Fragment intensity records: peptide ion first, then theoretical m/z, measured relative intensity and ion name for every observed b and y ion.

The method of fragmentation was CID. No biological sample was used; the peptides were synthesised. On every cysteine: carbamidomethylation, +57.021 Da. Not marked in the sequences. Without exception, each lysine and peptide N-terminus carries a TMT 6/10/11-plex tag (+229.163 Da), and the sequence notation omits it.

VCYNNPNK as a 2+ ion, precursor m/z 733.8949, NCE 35
329.24[2.0%] (b1)
376.28[5.0%] (y1)
489.27[4.0%] (b2)
490.32[3.0%] (y2)
569.78[1.0%] (y7++)
587.37[9.0%] (y3)
701.41[100.0%] (y4)
766.38[3.0%] (b4)
815.46[2.0%] (y5)
880.42[3.0%] (b5)
978.52[3.0%] (y6)
1091.51[2.0%] (b7)
1138.55[3.0%] (y7)

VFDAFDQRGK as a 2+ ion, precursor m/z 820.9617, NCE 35
329.24[5.0%] (b1)
376.28[11.0%] (y1)
433.30[7.0%] (y2)
476.31[5.0%] (b2)
490.28[2.0%] (y6++)
525.80[33.0%] (y7++)
583.31[1.0%] (y8++)
589.40[4.0%] (y3)
591.33[52.0%] (b3)
604.82[2.0%] (b8++)
633.33[2.0%] (b9++)
656.85[3.0%] (y9++)
662.37[7.0%] (b4)
717.46[100.0%] (y4)
809.44[3.0%] (b5)
832.48[2.0%] (y5)
924.47[87.0%] (b6)
979.55[4.0%] (y6)
1050.59[39.0%] (y7)
1052.53[5.0%] (b7)
1165.62[5.0%] (y8)
1208.63[3.0%] (b8)
1265.65[4.0%] (b9)
1312.68[10.0%] (y9)

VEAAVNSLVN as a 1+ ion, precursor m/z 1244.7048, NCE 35
458.28[11.0%] (b2)
529.32[13.0%] (b3)
600.36[25.0%] (b4)
699.42[35.0%] (b5)
716.39[1.0%] (y7)
813.47[27.0%] (b6)
900.50[29.0%] (b7)
1013.58[53.0%] (b8)
1112.65[100.0%] (b9)

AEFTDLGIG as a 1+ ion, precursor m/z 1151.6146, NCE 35
430.25[8.0%] (b2)
577.32[8.0%] (b3)
678.37[7.0%] (b4)
793.39[100.0%] (b5)
906.48[43.0%] (b6)
963.50[67.0%] (b7)
1076.58[73.0%] (b8)

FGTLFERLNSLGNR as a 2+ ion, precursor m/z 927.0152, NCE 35
377.24[28.6%] (b1)
535.31[42.8%] (b3)
546.30[14.3%] (y5)
603.32[28.6%] (y10++)
648.39[42.8%] (b4)
654.37[14.3%] (b9++)
660.34[28.6%] (y6)
697.89[14.3%] (b10++)
738.90[28.6%] (y13++)
754.43[28.6%] (b11++)
773.43[100.0%] (y7)
782.94[28.6%] (b12++)
795.46[71.4%] (b5)
839.96[100.0%] (b13++)
1080.60[28.6%] (b7)
1307.73[14.3%] (b9)
1476.79[14.3%] (y13)
1507.85[14.3%] (b11)
1678.91[57.1%] (b13)

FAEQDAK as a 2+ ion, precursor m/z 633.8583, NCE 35
376.28[23.0%] (y1)
377.24[19.0%] (b1)
447.31[100.0%] (y2)
448.28[22.0%] (b2)
562.34[13.0%] (y3)
577.32[25.0%] (b3)
690.40[20.0%] (y4)
705.38[7.0%] (b4)
819.44[13.0%] (y5)
820.40[99.0%] (b5)
890.48[24.0%] (y6)
891.44[21.0%] (b6)

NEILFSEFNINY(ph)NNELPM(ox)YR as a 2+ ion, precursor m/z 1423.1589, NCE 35
473.26[67.0%] (b2)
582.27[87.0%] (y4)
586.34[68.0%] (b3)
695.35[33.0%] (y5)
699.42[94.0%] (b4)
705.28[2.0%] (y10++)
761.82[4.0%] (y11++)
818.84[12.0%] (y12++)
824.40[15.0%] (y6)
846.49[100.0%] (b5)
892.38[1.0%] (y13++)
933.52[33.0%] (b6)
938.44[23.0%] (y7)
956.90[7.0%] (y14++)
1000.42[7.0%] (y15++)
1052.48[31.0%] (y8)
1062.57[84.0%] (b7)
1073.95[15.0%] (y16++)
1130.49[3.0%] (y17++)
1187.03[8.0%] (y18++)
1209.64[79.0%] (b8)
1251.56[9.0%] (y19++)
1295.51[36.0%] (y9)
1323.68[90.0%] (b9)
1409.56[20.0%] (y10)
1436.76[52.0%] (b10)
1522.64[31.0%] (y11)
1550.81[30.0%] (b11)
1636.68[32.0%] (y12)
1783.75[32.0%] (y13)
1793.83[18.0%] (b12)
1907.88[10.0%] (b13)
1912.79[6.0%] (y14)
1999.83[26.0%] (y15)

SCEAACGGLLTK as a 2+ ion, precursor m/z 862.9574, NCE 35
317.20[5.0%] (b1)
376.28[34.0%] (y1)
477.32[40.0%] (y2)
489.29[1.0%] (y7++)
560.32[1.0%] (y9++)
590.41[23.0%] (y3)
606.28[42.0%] (b3)
677.31[35.0%] (b4)
703.49[100.0%] (y4)
704.86[12.0%] (y11++)
748.35[32.0%] (b5)
760.51[13.0%] (y5)
817.53[54.0%] (y6)
908.38[20.0%] (b6)
965.40[11.0%] (b7)
977.57[36.0%] (y7)
1022.42[27.0%] (b8)
1048.60[33.0%] (y8)
1119.64[37.0%] (y9)
1135.51[30.0%] (b9)
1248.59[35.0%] (b10)
1349.64[15.0%] (b11)
1408.71[7.0%] (y11)

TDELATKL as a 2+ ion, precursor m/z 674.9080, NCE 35
331.22[11.0%] (b1)
446.24[100.0%] (b2)
489.36[19.0%] (y2)
575.29[53.0%] (b3)
590.41[33.0%] (y3)
609.36[83.0%] (b7++)
661.44[38.0%] (y4)
688.37[23.0%] (b4)
759.41[28.0%] (b5)
774.53[46.0%] (y5)
860.46[13.0%] (b6)
903.57[85.0%] (y6)
1018.60[25.0%] (y7)

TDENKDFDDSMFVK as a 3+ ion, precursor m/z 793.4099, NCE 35
331.22[10.7%] (b1)
376.28[50.0%] (y1)
377.23[10.7%] (y4++)
446.24[28.6%] (b2)
475.34[21.4%] (y2)
523.80[10.7%] (b5++)
575.29[17.9%] (b3)
581.31[82.1%] (b6++)
622.41[32.2%] (y3)
654.85[17.9%] (b7++)
666.82[10.7%] (y9++)
689.33[7.1%] (b4)
712.36[100.0%] (b8++)
753.45[39.3%] (y4)
769.87[92.9%] (b9++)
813.39[21.4%] (b10++)
840.49[64.3%] (y5)
845.45[7.1%] (y10++)
878.91[14.3%] (b11++)
902.47[17.9%] (y11++)
952.44[14.3%] (b12++)
955.51[35.7%] (y6)
966.99[17.9%] (y12++)
1001.98[25.0%] (b13++)
1024.51[17.9%] (y13++)
1070.54[10.7%] (y7)
1217.61[21.4%] (y8)

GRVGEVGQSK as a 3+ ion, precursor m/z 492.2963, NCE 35
222.15[11.1%] (b2++)
287.19[22.2%] (b1)
296.19[5.6%] (y3++)
300.19[8.3%] (b4++)
364.72[52.8%] (b5++)
374.23[5.6%] (y5++)
376.28[72.2%] (y1)
414.25[36.1%] (b6++)
438.75[13.9%] (y6++)
443.29[30.6%] (b2)
463.31[100.0%] (y2)
467.26[8.3%] (y7++)
506.79[30.6%] (b8++)
516.80[8.3%] (y8++)
542.36[2.8%] (b3)
550.31[16.7%] (b9++)
591.37[27.8%] (y3)
594.85[2.8%] (y9++)
599.38[2.8%] (b4)
648.39[55.6%] (y4)
728.43[8.3%] (b5)
747.46[27.8%] (y5)
827.49[8.3%] (b6)
884.52[2.8%] (b7)
933.52[2.8%] (y7)
1032.59[5.6%] (y8)

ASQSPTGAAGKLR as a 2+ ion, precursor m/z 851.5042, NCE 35
288.20[2.0%] (y2)
301.21[17.0%] (b1)
388.24[16.0%] (b2)
516.30[34.0%] (b3)
550.34[6.0%] (y9++)
593.86[8.0%] (y10++)
603.33[43.0%] (b4)
645.46[2.0%] (y3)
657.89[3.0%] (y11++)
700.38[2.0%] (b5)
701.40[21.0%] (y12++)
702.48[12.0%] (y4)
707.91[17.0%] (b11++)
764.45[34.0%] (b12++)
773.52[100.0%] (y5)
801.43[13.0%] (b6)
844.56[9.0%] (y6)
858.45[2.0%] (b7)
901.58[19.0%] (y7)
929.49[15.0%] (b8)
1000.53[11.0%] (b9)
1002.63[7.0%] (y8)
1057.55[3.0%] (b10)
1099.68[94.0%] (y9)
1186.71[41.0%] (y10)
1314.77[10.0%] (y11)
1401.80[33.0%] (y12)
1414.81[6.0%] (b11)
1527.89[22.0%] (b12)

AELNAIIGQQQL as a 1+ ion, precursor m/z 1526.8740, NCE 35
430.25[3.0%] (b2)
543.33[8.0%] (b3)
573.30[1.0%] (y5)
657.38[37.0%] (b4)
686.38[3.0%] (y6)
728.41[64.0%] (b5)
799.47[2.0%] (y7)
841.50[98.0%] (b6)
954.58[100.0%] (b7)
1011.60[19.0%] (b8)
1097.63[2.0%] (y10)
1139.66[48.0%] (b9)
1267.72[45.0%] (b10)
1395.78[62.0%] (b11)